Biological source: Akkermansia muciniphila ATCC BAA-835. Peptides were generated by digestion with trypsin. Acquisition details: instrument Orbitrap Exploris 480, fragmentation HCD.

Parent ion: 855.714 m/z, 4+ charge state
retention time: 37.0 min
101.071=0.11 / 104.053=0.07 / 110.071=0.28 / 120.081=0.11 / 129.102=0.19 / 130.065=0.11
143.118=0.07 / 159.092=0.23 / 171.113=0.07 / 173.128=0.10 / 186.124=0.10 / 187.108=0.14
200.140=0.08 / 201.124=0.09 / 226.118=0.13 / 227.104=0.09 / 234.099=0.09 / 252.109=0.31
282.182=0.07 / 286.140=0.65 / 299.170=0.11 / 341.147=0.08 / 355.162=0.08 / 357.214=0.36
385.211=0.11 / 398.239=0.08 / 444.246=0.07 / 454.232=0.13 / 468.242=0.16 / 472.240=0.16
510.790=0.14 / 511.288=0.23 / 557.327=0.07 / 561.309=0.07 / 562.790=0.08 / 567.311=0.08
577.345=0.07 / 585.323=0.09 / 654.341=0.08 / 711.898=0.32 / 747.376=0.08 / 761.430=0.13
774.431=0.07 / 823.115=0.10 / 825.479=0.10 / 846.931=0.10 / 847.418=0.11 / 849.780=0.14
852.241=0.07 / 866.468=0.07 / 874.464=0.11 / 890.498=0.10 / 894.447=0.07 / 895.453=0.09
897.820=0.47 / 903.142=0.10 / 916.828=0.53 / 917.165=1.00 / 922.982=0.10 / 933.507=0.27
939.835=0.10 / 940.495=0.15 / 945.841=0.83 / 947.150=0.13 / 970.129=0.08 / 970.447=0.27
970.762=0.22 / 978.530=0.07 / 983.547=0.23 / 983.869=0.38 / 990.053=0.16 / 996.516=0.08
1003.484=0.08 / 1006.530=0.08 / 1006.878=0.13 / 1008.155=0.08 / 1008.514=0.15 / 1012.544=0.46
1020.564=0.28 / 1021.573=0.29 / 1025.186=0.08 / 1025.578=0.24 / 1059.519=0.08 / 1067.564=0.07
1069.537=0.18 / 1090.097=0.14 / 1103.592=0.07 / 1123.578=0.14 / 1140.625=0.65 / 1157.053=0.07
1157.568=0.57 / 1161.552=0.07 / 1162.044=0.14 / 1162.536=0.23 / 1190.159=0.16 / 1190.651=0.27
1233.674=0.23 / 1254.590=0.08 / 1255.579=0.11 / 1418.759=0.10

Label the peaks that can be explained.
577.345: y9(2+), 711.898: y12(2+) +PGD, 761.430: y13(2+) +V, 825.479: y14(2+) +K, 933.507: y16(2+) +SE, 990.053: y17(2+) +L, 1025.578: y18(2+) +A, 1090.097: y19(2+) +E, 1140.625: y20(2+) +T, 1190.159: y21(2+) +V, 1233.674: y22(2+) +S, 897.820: y24(3+) +PQ, 916.828: y25(3+) +G, 945.841: y26(3+) +S, 1012.544: y28(3+) +SL, 171.113: b2 +LG, 286.140: b3 +D, 385.211: b4 +V, 472.240: b5 +S, 585.323: b6 +L, 129.102: y1-H2O, 454.232: b5-H2O, 567.311: b6-H2O, 654.341: b7-H2O, 1067.564: b22-H2O(2+), 143.118: a2, 357.214: a4, 444.246: a5, 557.327: a6, 101.071: immonium Q, 120.081: immonium F, 917.165: y25(3+) isotope, 1190.651: y21(2+) isotope

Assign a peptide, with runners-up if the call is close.
LGDVSLSGPQSVTEALSEKVPGDRITAVFYRK
Confidence: near certain